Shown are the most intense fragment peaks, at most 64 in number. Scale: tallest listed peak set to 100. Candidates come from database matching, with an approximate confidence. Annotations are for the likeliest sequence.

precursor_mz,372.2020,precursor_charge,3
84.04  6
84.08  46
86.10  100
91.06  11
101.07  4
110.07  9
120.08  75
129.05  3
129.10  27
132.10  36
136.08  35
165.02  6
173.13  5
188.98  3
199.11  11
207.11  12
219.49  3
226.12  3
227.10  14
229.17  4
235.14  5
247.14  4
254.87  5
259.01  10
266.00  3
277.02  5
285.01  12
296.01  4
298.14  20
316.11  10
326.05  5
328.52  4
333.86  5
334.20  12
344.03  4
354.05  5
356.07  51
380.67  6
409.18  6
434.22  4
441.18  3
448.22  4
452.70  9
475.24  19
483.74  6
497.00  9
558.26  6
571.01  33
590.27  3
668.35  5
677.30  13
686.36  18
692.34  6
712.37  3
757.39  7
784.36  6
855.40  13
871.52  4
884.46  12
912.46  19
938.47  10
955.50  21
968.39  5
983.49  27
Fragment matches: y1 +L 132.10, b5 686.36, b7 +PE 912.46, b8 +A 983.49, b5-H2O 668.35, b7-NH3++ 448.22, b8-NH3++ 483.74, a7 884.46, a8 955.50, int. PEA 298.14, int. YKEH 558.26, imm E-H2O 84.04, imm K-NH3 84.08, imm L/I 86.10, imm H 110.07, imm Y 136.08
Possible sequences: {"KYKEHPEAL": "fairly high"}
Modifications: none
Calculated monoisotopic mass: 1113.5819 Da
Share of listed intensity explained: 43%
Bond coverage: 3 of 8
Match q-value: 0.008
Protein: Integrator complex subunit 3 (INTS3, Q68E01)
Organism: Homo sapiens
Order not fixed by the main ion series: K1-H5, P6-E7

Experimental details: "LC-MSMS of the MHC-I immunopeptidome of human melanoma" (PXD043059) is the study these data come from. Sample species: Homo sapiens. Experimental condition: extract: MHC class I immunoprecipitated peptides. No protease was used to prepare these peptides. MS/MS acquired on orbitrap.